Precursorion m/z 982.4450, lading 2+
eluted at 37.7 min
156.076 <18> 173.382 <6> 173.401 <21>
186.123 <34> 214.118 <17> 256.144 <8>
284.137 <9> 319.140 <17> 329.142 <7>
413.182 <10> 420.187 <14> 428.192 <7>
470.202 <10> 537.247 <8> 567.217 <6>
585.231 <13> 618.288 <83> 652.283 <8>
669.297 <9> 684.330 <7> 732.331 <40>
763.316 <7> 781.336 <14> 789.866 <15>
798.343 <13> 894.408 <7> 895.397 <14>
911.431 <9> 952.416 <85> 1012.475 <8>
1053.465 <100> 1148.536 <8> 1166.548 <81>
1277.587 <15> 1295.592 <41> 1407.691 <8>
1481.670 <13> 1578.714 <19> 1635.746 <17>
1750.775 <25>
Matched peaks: 156.076 y(1), 319.140 y(2), 420.187 y(3), 618.288 y(5), 732.331 y(6), 895.397 y(7), 952.416 y(8), 1053.465 y(9), 1166.548 y(10), 1295.592 y(11), 1481.670 y(12), 1578.714 y(13), 789.866 y(13)++, 1635.746 y(14), 1750.775 y(15), 214.118 b(2), 329.142 b(3), 669.297 b(6), 798.343 b(7), 911.431 b(8), 1012.475 b(9), 1148.536 y(10)-H2O, 1277.587 y(11)-H2O, 894.408 b(8)-NH3, 186.123 a(2), 256.144 int(PW-CO), 284.137 int(PW), 413.182 int(PWE), 470.202 int(GPWE), 684.330 int(PWELTG)
Peptide matches: {"NVDGPWELTGYNPTTYH": 0.99}
Mods: none
Elemental formula: C89H122N22O29
Matched intensity: 89%
Bond coverage: 14 of 16
Source protein: Bacterial extracellular solute-binding protein (FEAC_15970, A0A0D8FTR0)
Location: 276-292
Organism: Ferrimicrobium acidiphilum
Observed mass: 1962.875 Da
Termini: one end was not made by the enzyme

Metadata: Derived from Ferrimicrobium acidiphilum DSM 19497. Sample conditions: run type: fraction series; strain: DSM 19497; material: cells; fraction: basic reverse phase fraction 10. Protein digestion was performed with trypsin. Mass spectrometer: Orbitrap Fusion. Fragmentation method: HCD.